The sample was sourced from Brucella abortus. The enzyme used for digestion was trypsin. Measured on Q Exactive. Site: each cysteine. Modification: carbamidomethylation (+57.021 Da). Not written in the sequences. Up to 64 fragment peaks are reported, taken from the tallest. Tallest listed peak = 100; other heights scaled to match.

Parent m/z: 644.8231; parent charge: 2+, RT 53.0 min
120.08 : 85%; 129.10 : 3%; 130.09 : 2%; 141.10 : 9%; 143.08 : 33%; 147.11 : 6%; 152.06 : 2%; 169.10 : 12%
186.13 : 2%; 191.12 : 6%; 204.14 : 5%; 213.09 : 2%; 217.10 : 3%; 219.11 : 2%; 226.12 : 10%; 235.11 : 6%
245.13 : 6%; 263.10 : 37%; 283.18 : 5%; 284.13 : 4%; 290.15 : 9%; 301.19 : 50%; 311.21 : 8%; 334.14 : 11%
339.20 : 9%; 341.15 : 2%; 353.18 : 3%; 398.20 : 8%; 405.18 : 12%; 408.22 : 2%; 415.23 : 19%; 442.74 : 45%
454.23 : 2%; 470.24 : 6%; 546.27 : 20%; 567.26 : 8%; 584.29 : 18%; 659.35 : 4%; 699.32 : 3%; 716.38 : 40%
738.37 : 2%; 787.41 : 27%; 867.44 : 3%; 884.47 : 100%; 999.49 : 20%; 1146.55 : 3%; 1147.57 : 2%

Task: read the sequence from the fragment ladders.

Precursor neutral mass is 1287.632 Da (m/z 644.8231, charge state 2+).

Stepping through the y ions from the C-terminus, beginning from water plus a proton (19.018):
y1 147.11: +128.09 = K
y2 204.14: +57.03 = G
y3 301.19: +97.05 = P
y4 415.23: +114.04 = N
y5 546.27: +131.04 = M
y6 659.35: +113.08 = L/I
y7 716.38: +57.03 = G
y8 787.41: +71.03 = A
y9 884.47: +97.06 = P
y10 999.49: +115.02 = D
y11 1146.55: +147.06 = F
The gap from the last y ion to the whole peptide (MH+) is 142.09, which corresponds to a gap consistent with A + A

b series, read from the N-terminus, beginning at a proton (1.007):
b2 143.08: +142.07 = a gap consistent with A + A
b3 290.15: +147.07 = F
b4 405.18: +115.03 = D

These singly charged ions give only part of the sequence: <142.07>FDPAGLMNPGK. L is written for L/I.

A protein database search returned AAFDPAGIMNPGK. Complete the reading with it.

The gap of 142.07 is AA, calculated 142.074.
Calculated mass 1287.628 Da; observed 1287.632 Da.

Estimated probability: 0.99
Labelled peaks:
  120.08 imm. F
  129.10 y1-H2O+
  130.09 y1-NH3+
  141.10 internal PA-CO
  143.08 b2+
  147.11 y1+
  169.10 internal PA
  186.13 y2-H2O+
  191.12 internal AF-CO
  204.14 y2+
  213.09 internal DP
  219.11 internal AF
  226.12 internal PAG
  235.11 internal FD-CO
  263.10 internal FD
  283.18 y3-H2O+
  284.13 internal DPA
  290.15 b3+
  301.19 y3+
  334.14 internal AFD
  339.20 internal PAGI
  341.15 internal DPAG
  398.20 y4-NH3+
  405.18 b4+
  415.23 y4+
  442.74 y9++
  470.24 internal PAGIM
  546.27 y5+
  584.29 internal PAGIMN
  659.35 y6+
  716.38 y7+
  787.41 y8+
  867.44 y9-NH3+
  884.47 y9+
  999.49 y10+
  1146.55 y11+